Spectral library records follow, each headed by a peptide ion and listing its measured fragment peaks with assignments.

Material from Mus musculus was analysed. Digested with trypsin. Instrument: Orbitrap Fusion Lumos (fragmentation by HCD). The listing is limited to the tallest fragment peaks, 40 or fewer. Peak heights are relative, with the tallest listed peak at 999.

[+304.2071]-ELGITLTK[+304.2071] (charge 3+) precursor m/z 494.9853
104.053	24	?
120.081	38	?
143.118	31	?
169.133	29	?
178.263	212	?
187.144	231	internal IT-CO
197.128	39	internal IT-H2O
215.139	94	internal IT
230.170	83	?
254.150	40	?
281.679	29	?
305.214	73	tag ion
324.225	24	y3-H2O++
374.749	24	y4-H2O++
388.289	52	?
400.746	68	?
406.263	25	a1+
409.750	98	?
434.257	260	b1+
443.290	39	?
451.320	523	y1+
534.359	43	y2-H2O+
547.342	190	b2+
551.366	21	?
552.319	25	?
552.368	773	y2+
552.418	23	?
562.352	80	?
586.352	30	b3-H2O+
603.363	26	?
604.363	999	b3+
647.442	46	y3-H2O+
665.452	151	y3+
689.451	147	a4+
717.446	316	b4+
748.490	40	y4-H2O+
766.500	68	y4+
774.472	37	?
800.484	304	b5-H2O+
818.494	188	b5+
Est. probability: 0.99

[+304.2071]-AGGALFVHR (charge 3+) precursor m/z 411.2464
110.071	286	immonium H
120.081	700	immonium F
136.087	61	?
155.093	44	?
156.593	70	y2++
157.134	72	?
158.092	72	y1-NH3+
175.119	639	y1+
178.263	158	?
219.149	92	?
230.170	64	?
233.165	63	?
237.135	103	internal VH
252.146	108	?
277.141	57	?
278.124	61	?
294.168	46	y2-H2O+
295.151	206	y2-NH3+
305.215	128	tag ion
312.178	365	y2+
348.256	41	a1+
350.074	96	?
376.252	157	b1+
384.203	69	internal FVH
388.288	52	?
394.220	65	y3-NH3+
433.273	178	b2+
434.255	65	?
462.299	68	a3+
490.295	895	b3+
533.337	427	a4+
541.289	66	y4-NH3+
547.343	45	?
558.315	679	y4+
561.332	999	b4+
637.324	49	?
646.421	84	a5+
671.400	122	y5+
674.416	252	b5+
856.476	42	y8+
Est. probability: 0.99

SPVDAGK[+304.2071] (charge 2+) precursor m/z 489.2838
110.072	28	?
149.045	91	?
157.097	278	a2+
159.076	19	?
166.096	25	?
167.055	92	?
169.133	131	?
175.119	77	?
178.261	316	?
185.092	239	b2+
197.128	54	?
215.103	24	?
230.170	75	?
233.181	20	?
239.161	36	?
260.125	26	?
266.150	56	b3-H2O+
284.160	67	b3+
305.215	112	tag ion
312.156	113	internal PVD
323.226	123	?
344.976	23	?
345.212	25	?
399.187	65	b4+
400.985	299	?
401.243	55	?
402.015	23	?
403.016	73	?
418.995	999	?
422.747	46	?
451.321	99	y1+
479.262	52	?
508.342	278	y2+
579.378	253	y3+
655.876	19	?
676.396	21	y4-H2O+
694.406	371	y4+
793.402	22	?
793.474	98	y5+
823.473	38	?
Est. probability: 0.98

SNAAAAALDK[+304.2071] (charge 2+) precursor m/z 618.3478
143.081	97	internal AA
175.119	121	?
178.263	371	?
202.082	484	b2+
210.025	91	?
214.119	201	internal AAA
230.170	201	?
255.109	90	b3-H2O+
260.197	92	?
273.120	752	b3+
285.155	95	internal AAAA
299.136	211	?
305.215	171	tag ion
323.225	124	?
326.146	105	b4-H2O+
327.130	182	b4-NH3+
344.156	247	b4+
370.172	213	?
380.157	137	?
388.288	119	?
397.182	121	b5-H2O+
398.167	197	b5-NH3+
415.194	215	b5+
441.209	113	?
451.193	93	?
451.320	797	y1+
468.220	89	b6-H2O+
469.204	184	b6-NH3+
548.373	153	?
557.268	99	b7+
566.347	999	y2+
633.353	91	?
679.432	771	y3+
750.469	749	y4+
821.505	577	y5+
848.485	90	?
848.989	130	?
892.543	323	y6+
963.580	136	y7+
976.491	215	?
Est. probability: 0.99